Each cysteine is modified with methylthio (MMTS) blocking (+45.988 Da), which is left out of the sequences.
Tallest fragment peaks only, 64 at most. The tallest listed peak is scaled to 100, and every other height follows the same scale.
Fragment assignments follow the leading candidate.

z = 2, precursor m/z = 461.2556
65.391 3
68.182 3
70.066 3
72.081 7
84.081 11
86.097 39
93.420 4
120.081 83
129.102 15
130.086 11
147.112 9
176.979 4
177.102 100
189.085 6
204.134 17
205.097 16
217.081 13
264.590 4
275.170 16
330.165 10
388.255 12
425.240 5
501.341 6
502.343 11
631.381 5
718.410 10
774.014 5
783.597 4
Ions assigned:
m/z 177.102: a(2)
m/z 120.081: immonium F
m/z 86.097: immonium L/I
m/z 204.134: y(2)
m/z 205.097: b(2)
m/z 275.170: y(3)
m/z 129.102: y(1)-H2O
m/z 217.081: int(SE)
m/z 388.255: y(4)
m/z 84.081: immonium K-NH3
m/z 130.086: y(1)-NH3
m/z 330.165: int(SEI)
m/z 147.112: y(1)
m/z 189.085: int(SE-CO)
m/z 501.341: y(5)
Sequence: GFSEILAGK, 99%
PTMs: none | Formula: C42H68N10O13 | Theoretical neutral mass: 920.4967 Da | Precursor mass error: -0.1 ppm | Intensity explained: 84% | Bonds covered: 6 of 8 | Protein match: ATP synthase subunit beta (LOC103512041, A0A3Q0J398) | Position in protein: 259-267 | Species: Diaphorina citri | Residues whose order the peaks leave open: G1-F2, S3-E4

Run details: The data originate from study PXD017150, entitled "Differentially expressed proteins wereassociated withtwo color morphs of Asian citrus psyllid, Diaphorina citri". In terms of species, the sample is from Diaphorina citri. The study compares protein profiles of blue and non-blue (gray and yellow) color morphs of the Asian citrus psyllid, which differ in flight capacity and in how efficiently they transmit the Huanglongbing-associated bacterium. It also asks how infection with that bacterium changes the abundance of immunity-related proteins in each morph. Whole psyllids cryoground, TCA/acetone precipitation, urea/TEAB resuspension, DTT reduction, MMTS alkylation, trypsin digestion, MCX SPE cleanup; LC-MS/MS on a Q Exactive. Enzyme: trypsin. What were the spectra measured on? Q Exactive.